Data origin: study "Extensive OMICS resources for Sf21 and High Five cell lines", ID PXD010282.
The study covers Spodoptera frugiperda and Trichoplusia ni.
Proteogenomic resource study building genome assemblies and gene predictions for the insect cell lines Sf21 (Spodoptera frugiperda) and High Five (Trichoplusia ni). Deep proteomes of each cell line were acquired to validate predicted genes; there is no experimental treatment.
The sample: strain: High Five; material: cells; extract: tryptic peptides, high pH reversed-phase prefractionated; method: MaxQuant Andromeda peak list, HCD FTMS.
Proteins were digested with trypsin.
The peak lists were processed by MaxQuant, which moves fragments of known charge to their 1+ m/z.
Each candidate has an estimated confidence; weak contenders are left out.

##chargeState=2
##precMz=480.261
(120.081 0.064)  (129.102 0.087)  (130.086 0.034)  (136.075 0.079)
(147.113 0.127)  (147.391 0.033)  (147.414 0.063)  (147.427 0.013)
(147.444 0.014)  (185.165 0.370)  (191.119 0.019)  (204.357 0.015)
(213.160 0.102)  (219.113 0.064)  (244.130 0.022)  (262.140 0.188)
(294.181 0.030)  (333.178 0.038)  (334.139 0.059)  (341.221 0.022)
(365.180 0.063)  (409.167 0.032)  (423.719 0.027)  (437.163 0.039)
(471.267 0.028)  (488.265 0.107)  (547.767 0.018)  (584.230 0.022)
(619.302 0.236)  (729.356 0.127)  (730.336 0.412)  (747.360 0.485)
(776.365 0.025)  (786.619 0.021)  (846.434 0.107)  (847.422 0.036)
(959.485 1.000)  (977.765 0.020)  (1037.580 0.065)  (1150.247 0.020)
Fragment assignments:
* 147.113 = y1
* 294.181 = y2
* 488.265 = y4
* 619.302 = y5
* 747.360 = y6
* 846.434 = y7
* 423.719 = y7++
* 213.160 = b2
* 341.221 = b3
* 129.102 = y1-H2O
* 130.086 = y1-NH3
* 730.336 = y6-NH3
* 185.165 = a2
* 120.081 = immonium F
Assignment: LVQMGHFK (firm)
Calculated mass: 958.5059 Da
Matched intensity: 51%
Bonds covered: 6 of 7
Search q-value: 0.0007
Stretches of unproven order: G5-H6